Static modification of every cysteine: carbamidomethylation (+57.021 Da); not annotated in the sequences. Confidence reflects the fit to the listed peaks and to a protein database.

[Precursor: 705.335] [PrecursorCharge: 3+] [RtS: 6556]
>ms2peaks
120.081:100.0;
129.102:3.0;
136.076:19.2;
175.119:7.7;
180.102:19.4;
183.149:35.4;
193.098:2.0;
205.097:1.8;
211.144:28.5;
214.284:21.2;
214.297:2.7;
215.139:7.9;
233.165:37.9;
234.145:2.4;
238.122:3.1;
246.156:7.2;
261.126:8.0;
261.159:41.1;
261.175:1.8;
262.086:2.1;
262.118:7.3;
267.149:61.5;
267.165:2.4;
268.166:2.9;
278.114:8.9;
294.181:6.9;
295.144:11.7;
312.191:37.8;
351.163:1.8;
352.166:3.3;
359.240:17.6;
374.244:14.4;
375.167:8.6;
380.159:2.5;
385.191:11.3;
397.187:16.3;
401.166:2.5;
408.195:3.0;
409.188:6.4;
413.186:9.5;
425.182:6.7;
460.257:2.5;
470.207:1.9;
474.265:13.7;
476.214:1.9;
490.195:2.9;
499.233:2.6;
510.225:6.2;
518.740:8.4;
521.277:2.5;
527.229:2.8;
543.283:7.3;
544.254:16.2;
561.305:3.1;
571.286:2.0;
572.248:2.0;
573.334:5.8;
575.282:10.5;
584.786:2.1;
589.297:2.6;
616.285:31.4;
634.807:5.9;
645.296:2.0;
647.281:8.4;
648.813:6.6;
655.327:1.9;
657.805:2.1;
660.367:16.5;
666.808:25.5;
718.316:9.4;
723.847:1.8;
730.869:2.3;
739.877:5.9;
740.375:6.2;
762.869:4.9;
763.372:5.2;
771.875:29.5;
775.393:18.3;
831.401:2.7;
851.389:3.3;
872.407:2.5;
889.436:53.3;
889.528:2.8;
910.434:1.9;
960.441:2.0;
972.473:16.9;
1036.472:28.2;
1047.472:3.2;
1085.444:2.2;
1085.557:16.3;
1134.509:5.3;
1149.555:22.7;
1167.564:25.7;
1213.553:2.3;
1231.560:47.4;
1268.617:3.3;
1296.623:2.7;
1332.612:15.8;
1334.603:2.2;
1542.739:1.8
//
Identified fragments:
234.145: y2 +SK
510.225: y4 +EM(ox)
647.281: y5 +H
718.316: y6 +A
960.441: y8 +E(me)V
1047.472: y9 +S
1134.509: y10 +S
1231.560: y11 +P
616.285: y11^2
1332.612: y12 +T
666.808: y12^2
1542.739: y14 +PI
771.875: y14^2
910.434: y17^2 +GGY
295.144: b2 +FF
352.166: b3 +G
409.188: b4 +G
572.248: b5 +Y
129.102: y1-18
1167.564: y11-64
1213.553: y11-18
1268.617: y12-64
634.807: y12-64^2
657.805: y12-18^2
739.877: y14-64^2
762.869: y14-18^2
763.372: y14-17^2
267.149: a2
544.254: a5
262.118: int. FGG
278.114: int. GGY
294.181: int. PIT-18
312.191: int. PIT
375.167: int. GGYP
425.182: int. FGGY
120.081: immonium F
136.076: immonium Y
740.375: y14-64^2 isotope
Proposed sequence: FFGGYPITPSSE(me)VAHEM(ox)SK
P(correct): 0.65
Measured neutral mass: 2112.983 Da

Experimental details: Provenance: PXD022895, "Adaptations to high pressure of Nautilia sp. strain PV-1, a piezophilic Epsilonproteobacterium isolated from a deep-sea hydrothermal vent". The sample was prepared from Nautilia sp. PV-1. Experimental condition: strain: PV-1; material: cells; genome: NZ_CP026530. Proteolysis was carried out with trypsin. Measurements were performed with Q Exactive HF as the instrument.